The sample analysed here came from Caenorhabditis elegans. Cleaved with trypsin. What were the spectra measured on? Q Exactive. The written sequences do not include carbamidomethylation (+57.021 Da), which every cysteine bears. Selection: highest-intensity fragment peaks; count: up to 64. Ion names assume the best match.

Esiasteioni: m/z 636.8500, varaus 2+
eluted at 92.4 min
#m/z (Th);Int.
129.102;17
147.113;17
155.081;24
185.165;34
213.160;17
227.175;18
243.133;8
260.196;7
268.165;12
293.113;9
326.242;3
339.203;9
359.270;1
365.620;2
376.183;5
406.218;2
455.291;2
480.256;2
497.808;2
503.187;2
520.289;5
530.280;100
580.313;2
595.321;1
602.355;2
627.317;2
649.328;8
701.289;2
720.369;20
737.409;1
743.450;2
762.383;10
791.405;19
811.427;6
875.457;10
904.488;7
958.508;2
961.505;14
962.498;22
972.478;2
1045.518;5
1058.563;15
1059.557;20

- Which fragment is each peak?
  y4 (520.289) | y11^2 (580.313) | y5 (649.328) | y6 (720.369) | y7 (791.405) | y8 (904.488) | y9 (961.505) | y10 (1058.563)

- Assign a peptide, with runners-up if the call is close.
  ITPGLAAETMIR
Conf.: 99%
Also possible: none

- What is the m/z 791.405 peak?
  The identity of the m/z 791.405 peak is y7: the last 7 residues (AAETMIR), charge 1+.

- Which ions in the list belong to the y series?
  y4, y5, y6, y7, y8, y9, y10 and y11.

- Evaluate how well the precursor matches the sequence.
  Calculation gives m/z 636.8527, hence an error of -4.2 ppm.